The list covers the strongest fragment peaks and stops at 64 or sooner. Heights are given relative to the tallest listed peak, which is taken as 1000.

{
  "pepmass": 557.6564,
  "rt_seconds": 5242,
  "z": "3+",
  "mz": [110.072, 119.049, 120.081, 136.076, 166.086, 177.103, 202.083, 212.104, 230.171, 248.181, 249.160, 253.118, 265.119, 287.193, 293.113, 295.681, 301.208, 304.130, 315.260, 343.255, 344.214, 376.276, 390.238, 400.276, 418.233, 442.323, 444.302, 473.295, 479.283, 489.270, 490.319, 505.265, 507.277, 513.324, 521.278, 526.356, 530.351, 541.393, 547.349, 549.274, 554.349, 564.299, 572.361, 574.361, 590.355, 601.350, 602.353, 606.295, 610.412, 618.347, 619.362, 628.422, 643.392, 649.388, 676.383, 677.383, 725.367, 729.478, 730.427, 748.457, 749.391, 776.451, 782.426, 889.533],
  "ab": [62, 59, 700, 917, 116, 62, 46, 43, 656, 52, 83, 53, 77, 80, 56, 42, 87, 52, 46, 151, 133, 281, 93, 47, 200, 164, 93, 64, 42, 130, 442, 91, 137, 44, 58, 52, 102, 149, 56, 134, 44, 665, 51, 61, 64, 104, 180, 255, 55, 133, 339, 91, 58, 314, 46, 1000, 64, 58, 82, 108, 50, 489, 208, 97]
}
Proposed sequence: [TMT6plex]-NYGLVLYENK[TMT6plex]
Certainty: 99%
Calculated mass: 1669.9445 Da
Precursor error: +1.7 ppm
Cleavages seen: 9 of 9
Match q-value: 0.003
From protein: Protein Niban 2 (NIBAN2, Q96TA1)
Location: 95-104
Taxon: Homo sapiens
Neutral mass: 1669.947 Da
Interpreted peaks: 136.076 Y immonium; 230.171 whole tag; 265.119 internal YE-CO; 293.113 internal YE; 344.214 b1; 376.276 y1; 473.295 y2-NH3; 479.283 a2; 489.270 b2-H2O; 490.319 y2; 505.265 internal VLYE; 507.277 b2; 564.299 b3; 601.350 y3-H2O; 619.362 y3; 649.388 a4; 677.383 b4; 748.457 a5; 776.451 b5; 782.426 y4; 889.533 b6

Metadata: The sample derives from Homo sapiens. The peptides come from proteins digested with trypsin. Spectra from LTQ Orbitrap, fragmentation method HCD.